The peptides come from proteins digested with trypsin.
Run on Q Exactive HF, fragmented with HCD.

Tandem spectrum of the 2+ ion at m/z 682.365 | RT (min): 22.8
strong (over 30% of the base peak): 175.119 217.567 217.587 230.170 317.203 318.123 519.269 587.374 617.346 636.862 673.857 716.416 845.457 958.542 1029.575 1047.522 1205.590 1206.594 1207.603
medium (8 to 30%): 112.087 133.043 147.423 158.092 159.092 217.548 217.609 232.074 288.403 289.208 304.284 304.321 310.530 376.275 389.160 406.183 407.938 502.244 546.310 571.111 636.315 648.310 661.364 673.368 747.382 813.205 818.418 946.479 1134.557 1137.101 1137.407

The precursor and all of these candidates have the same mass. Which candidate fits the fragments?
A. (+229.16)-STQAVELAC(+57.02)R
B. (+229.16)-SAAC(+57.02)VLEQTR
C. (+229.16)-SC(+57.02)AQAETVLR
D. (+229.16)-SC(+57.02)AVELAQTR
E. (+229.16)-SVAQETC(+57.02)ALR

Candidate A: (+229.16)-STQAVELAC(+57.02)R. b and y ions matched in the spectrum: 15 for A, 3 for B, 3 for C, 3 for D and 5 for E.

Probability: 99%
Assigned peaks: 175.119 [y1], 406.183 [y3], 519.269 [y4], 648.310 [y5], 747.382 [y6], 818.418 [y7], 946.479 [y8], 1047.522 [y9], 317.203 [b1], 546.310 [b3], 617.346 [b4], 716.416 [b5], 845.457 [b6], 958.542 [b7], 1029.575 [b8], 158.092 [y1-NH3], 318.123 [y2-NH3], 389.160 [y3-NH3], 502.244 [y4-NH3], 289.208 [a1], 673.368 [precursor-H2O++], 673.857 [precursor-NH3++], 232.074 [int. AC(+57.02)], 112.087 [immonium R-NH3], 133.043 [immonium C(cam)], 230.170 [intact tag]